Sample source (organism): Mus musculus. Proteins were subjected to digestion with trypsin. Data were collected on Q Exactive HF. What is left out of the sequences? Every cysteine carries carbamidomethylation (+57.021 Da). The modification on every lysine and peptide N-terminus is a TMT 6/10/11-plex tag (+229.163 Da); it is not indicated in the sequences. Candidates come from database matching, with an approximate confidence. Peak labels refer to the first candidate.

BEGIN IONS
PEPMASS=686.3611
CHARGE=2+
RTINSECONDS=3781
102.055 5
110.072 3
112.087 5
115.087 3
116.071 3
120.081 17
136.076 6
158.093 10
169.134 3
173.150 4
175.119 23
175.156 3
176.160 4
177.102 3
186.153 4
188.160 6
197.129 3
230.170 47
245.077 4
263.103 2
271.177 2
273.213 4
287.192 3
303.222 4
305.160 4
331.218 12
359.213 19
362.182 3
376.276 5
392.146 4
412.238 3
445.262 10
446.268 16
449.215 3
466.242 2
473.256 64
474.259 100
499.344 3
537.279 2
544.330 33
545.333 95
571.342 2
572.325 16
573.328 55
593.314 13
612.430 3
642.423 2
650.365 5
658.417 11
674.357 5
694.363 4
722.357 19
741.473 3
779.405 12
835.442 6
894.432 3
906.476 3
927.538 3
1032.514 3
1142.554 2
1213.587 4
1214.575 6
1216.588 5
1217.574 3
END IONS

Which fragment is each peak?
- imm(E), 102.055
- imm(R-17), 112.087
- imm(F), 120.081
- y1-17, 158.093
- y1, 175.119
- tag ion, 230.170
- a1, 303.222
- y2-17, 305.160
- b1, 331.218
- y3-17, 362.182
- y4-17, 449.215
- y4, 466.242
- y5, 537.279
- b3, 593.314
- y6, 650.365
- a4, 694.363
- b4, 722.357
- y7, 779.405
- b5, 835.442
- y8, 894.432
- b6, 906.476
- b8-18, 1032.514

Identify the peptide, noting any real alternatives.
TFDEIASGFR
P(correct): 0.99
Other contenders: n/a

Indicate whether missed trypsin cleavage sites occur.
Missed cleavages: none.

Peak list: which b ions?
b1, b3, b4, b5 and b6.

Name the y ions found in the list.
y1, y4, y5, y6, y7 and y8.